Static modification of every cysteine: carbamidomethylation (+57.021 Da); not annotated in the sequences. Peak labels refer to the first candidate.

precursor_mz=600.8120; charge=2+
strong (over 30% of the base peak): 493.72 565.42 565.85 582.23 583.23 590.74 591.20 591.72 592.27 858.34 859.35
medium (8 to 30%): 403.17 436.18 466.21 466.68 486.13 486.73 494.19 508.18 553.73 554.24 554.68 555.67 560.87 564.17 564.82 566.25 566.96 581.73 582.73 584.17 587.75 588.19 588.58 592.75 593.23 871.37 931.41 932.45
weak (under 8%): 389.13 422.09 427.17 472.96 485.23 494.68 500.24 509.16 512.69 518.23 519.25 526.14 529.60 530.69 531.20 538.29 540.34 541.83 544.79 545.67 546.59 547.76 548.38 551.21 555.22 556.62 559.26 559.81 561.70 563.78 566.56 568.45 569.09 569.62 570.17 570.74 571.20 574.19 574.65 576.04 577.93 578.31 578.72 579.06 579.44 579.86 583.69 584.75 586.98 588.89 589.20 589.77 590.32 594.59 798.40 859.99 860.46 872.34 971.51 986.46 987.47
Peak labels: y3 (403.17), y8++ (493.72), y4 (518.23), b5 (554.24), precursor-H2O++ (591.72), b7 (798.40), y7 (858.34), y7 isotope (859.35), y8 (986.46), y8 isotope (987.47)
Matches:
1) TLKPNEDVER | 90%
Calculated monoisotopic mass: 1199.6146 Da
Precursor error: -4.3 ppm
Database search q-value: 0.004
Neutral mass: 1199.609 Da
Order not shown by the fragments: T1-L2, P4-N5, V8-R10

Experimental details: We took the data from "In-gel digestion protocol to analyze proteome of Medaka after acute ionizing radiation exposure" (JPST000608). Protease used: trypsin. Expect fragment mass errors of up to 0.5 m/z.